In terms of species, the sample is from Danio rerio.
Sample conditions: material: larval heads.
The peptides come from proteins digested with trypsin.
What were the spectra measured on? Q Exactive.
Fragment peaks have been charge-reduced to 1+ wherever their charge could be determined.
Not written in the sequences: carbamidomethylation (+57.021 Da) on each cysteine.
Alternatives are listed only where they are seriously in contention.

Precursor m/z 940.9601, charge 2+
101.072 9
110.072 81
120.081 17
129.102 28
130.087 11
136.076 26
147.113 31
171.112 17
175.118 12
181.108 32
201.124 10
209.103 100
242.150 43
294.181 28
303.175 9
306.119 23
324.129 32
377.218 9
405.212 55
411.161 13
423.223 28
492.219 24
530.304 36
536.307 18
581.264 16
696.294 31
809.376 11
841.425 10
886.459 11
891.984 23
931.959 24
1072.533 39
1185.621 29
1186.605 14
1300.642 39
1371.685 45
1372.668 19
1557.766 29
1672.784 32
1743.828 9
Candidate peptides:
  HADSVADLGEQIDNLQR (very strong, 99%)
Modifications: none | Calculated monoisotopic mass: 1879.9024 Da | Cleavages seen: 12 of 16 | Measured neutral mass: 1879.906 Da | Order not shown by the fragments: G9-E10, Q11-D13, N14-L15
Assignments:
101.072 9 = imm Q
110.072 81 = imm H
120.081 17 = unknown
129.102 28 = unknown
130.087 11 = unknown
136.076 26 = unknown
147.113 31 = unknown
171.112 17 = int(VA)
175.118 12 = y1
181.108 32 = a2
201.124 10 = unknown
209.103 100 = b2
242.150 43 = int(QI)
294.181 28 = unknown
303.175 9 = y2
306.119 23 = b3-H2O
324.129 32 = b3
377.218 9 = unknown
405.212 55 = unknown
411.161 13 = b4
423.223 28 = unknown
492.219 24 = b5-H2O
530.304 36 = y4
536.307 18 = unknown
581.264 16 = b6
696.294 31 = b7
809.376 11 = b8
841.425 10 = unknown
886.459 11 = y7
891.984 23 = unknown
931.959 24 = precursor-H2O^2+
1072.533 39 = y9
1185.621 29 = y10
1186.605 14 = unknown
1300.642 39 = y11
1371.685 45 = y12
1372.668 19 = unknown
1557.766 29 = y14
1672.784 32 = y15
1743.828 9 = y16